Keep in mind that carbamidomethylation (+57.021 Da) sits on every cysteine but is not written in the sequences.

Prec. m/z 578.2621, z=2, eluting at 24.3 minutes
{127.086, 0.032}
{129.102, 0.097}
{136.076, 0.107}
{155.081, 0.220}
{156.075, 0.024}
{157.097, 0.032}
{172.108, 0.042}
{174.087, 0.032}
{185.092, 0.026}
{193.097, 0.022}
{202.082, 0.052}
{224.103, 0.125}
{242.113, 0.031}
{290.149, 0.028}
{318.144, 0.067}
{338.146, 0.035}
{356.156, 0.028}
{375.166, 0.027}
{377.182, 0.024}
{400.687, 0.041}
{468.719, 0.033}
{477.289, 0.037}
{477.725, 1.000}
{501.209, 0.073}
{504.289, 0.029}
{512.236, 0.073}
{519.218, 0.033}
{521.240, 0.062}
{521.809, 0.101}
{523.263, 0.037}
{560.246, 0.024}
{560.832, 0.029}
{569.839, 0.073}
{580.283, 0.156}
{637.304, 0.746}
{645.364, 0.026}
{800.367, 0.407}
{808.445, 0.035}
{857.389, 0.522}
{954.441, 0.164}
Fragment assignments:
ion	m/z
int(PG-CO)	127.086
Y immonium	136.076
int(PG)	155.081
int(SP-CO)	157.097
a3	174.087
int(SP)	185.092
b3	202.082
int(GSP-H2O)	224.103
int(GSP)	242.113
int(PGY)	318.144
b5-H2O	338.146
b5	356.156
int(PGYG)	375.166
y8(2+)	400.687
y10(2+)	477.725
b6-H2O	501.209
y11-H2O(2+)	512.236
b6	519.218
y11(2+)	521.240
y5	523.263
y6	580.283
y7	637.304
y8	800.367
y9	857.389
y10	954.441
What it could be:
1. GGSPGYGGGR(+14.02)GGY (0.85)
Formula: C49H70N16O17
Error: -0.7 ppm
Matched intensity: 87%
Backbone bonds with an ion: 7 of 12
Protein match: Heterogeneous nuclear ribonucleoproteins A2/B1 (HNRNPA2B1, P22626)
Protein positions: 257-269
Protein's organism: Homo sapiens
Order taken from the database: G9-Y13

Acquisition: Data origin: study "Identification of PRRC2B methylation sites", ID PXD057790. The material is from Homo sapiens. Conditions of this sample: strain: HEK 293T; extract: chymotrypsin digest. Proteolysis was carried out with chymotrypsin. Spectra were recorded on Q Exactive using HCD fragmentation.